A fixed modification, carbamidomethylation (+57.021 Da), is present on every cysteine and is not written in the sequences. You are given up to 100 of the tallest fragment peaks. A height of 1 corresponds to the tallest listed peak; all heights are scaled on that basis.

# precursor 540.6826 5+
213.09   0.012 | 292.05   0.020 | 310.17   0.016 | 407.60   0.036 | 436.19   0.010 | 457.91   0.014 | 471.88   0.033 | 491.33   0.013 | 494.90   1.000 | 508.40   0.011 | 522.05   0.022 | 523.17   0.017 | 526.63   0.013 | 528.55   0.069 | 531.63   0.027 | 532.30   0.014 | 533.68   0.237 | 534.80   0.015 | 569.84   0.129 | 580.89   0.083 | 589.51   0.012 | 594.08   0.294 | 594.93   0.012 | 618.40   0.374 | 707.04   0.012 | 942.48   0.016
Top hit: ETPPTAHLILPEQHM[Oxidation]SLAQQKADK
Posterior probability: 90%
Modifications: oxidation on M15
Formula: C117H191N33O38S
Bond coverage: 3 of 23
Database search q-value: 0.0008
Residues the ladder does not order: E1-L8, L10-M15, S16-K24
Labelled peaks: 471.88 is b9-H2O++, 494.90 is y9++, 580.89 is y15+++, 618.40 is y16+++

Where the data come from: Recorded for this sample: run type: standard; material: synthetic tryptic peptide pool. Spectra were recorded on Orbitrap Fusion ETD using CID fragmentation. The fragment scans are low resolution (about ±0.5 m/z). Origin: chemical peptide synthesis.